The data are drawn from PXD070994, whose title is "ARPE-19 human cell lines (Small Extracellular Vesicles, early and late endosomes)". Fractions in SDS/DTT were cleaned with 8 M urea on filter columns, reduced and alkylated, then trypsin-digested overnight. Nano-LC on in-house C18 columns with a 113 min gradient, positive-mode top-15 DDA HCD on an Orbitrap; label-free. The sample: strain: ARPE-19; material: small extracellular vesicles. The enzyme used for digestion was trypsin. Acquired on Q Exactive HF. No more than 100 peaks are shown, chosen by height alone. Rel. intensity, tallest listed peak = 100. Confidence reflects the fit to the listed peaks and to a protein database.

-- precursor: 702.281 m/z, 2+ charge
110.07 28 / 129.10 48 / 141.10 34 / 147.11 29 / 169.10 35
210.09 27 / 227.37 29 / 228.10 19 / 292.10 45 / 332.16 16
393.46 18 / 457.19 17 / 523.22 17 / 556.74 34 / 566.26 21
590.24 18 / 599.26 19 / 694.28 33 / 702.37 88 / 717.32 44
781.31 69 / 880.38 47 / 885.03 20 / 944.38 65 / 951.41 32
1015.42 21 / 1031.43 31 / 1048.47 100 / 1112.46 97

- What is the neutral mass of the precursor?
  The m/z less the proton mass (1.00728), all multiplied by 2, is 1402.547 Da.

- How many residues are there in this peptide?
  Peptide length = 13 residues.

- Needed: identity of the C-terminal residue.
  K (lysine).

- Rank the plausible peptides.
  GSM[Oxidation]PAYSGNNM[Oxidation]DK
Match probability: 99%

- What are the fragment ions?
  1048.47,y10-CH4SO
1112.46,y10
781.31,y7
944.38,y8
129.10,y1-H2O
880.38,y8-CH4SO
292.10,b3
717.32,y7-CH4SO
169.10,int. PA
141.10,int. PA-CO
556.74,y10++
694.28,y6
147.11,y1
1015.42,y9
228.10,b3-CH4SO
523.22,y4
332.16,int. PAY

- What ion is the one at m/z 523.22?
  The peak at m/z 523.22 comes from y4, that is, the last 4 residues (NMDK), charge 1+.

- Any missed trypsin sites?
  No, none.

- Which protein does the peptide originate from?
  Plasma membrane ascorbate-dependent reductase CYBRD1 (CYBRD1, Q53TN4), residues 247 to 259.